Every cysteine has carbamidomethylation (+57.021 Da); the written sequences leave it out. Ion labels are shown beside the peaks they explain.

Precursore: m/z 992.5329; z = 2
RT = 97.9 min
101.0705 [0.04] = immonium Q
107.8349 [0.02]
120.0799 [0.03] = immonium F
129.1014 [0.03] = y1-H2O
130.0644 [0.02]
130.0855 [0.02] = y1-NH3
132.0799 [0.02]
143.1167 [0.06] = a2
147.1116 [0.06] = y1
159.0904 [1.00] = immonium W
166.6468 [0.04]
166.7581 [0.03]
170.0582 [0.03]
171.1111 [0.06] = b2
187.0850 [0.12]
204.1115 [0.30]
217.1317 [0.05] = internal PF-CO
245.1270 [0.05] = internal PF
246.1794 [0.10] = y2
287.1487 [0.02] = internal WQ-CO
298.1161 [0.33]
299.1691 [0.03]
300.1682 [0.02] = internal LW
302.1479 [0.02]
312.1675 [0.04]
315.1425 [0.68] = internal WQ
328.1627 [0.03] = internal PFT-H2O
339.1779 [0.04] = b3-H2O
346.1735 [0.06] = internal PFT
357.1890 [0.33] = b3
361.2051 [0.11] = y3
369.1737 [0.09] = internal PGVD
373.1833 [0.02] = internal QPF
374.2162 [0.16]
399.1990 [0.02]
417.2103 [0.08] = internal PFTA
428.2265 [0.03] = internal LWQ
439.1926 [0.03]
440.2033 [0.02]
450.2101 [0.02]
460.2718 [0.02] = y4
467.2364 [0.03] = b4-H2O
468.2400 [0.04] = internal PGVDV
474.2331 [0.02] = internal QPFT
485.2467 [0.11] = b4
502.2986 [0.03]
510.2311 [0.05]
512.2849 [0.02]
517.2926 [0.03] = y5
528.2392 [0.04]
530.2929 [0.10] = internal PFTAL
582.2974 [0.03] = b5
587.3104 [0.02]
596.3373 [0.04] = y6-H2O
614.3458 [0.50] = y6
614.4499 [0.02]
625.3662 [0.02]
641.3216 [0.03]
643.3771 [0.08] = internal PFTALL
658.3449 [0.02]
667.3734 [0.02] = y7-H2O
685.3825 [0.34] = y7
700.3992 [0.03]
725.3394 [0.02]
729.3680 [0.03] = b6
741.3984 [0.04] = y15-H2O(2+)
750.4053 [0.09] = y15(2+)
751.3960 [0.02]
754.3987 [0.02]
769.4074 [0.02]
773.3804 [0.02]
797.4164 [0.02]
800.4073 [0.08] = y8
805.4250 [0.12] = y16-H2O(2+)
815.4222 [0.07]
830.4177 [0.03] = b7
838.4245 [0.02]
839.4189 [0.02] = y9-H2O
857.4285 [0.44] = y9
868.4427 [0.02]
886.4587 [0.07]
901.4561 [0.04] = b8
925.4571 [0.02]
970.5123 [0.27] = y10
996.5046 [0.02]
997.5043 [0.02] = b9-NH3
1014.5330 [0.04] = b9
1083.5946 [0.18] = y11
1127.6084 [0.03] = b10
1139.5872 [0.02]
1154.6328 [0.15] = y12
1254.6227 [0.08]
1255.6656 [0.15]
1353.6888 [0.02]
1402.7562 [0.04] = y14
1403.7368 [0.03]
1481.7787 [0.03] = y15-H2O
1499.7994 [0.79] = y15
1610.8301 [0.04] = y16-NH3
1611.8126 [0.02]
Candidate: GLWQPFTALLGDAPGVDVK
Assignment confidence: 0.99
Runners-up: n/a
PTMs: none
Monoisotopic mass: 1983.0466 Da
Precursor mass error: +2.4 ppm
Share of listed intensity explained: 76%
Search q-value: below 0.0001

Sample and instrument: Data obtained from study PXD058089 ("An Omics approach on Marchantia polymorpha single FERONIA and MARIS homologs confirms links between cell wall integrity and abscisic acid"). Sample from Marchantia polymorpha. The study compares Marchantia polymorpha knock-down mutants of the FERONIA homolog (Mpfer-1) and the MARIS homolog (Mpmri-1) with wild-type Tak-1 and Tak-2 by transcriptomics and proteomics. It asks how these cell wall integrity components regulate defense and abscisic acid responses. Sample details: run type: fraction series; material: thallus with rhizoids; pooled conditions: Tak-1, Tak-2, Mpfer-1, Mpmri-1; extract: strong cation exchange fractionation; fraction: SCX fraction 8. Proteolytic enzyme: trypsin. Setup: Q Exactive Plus, HCD.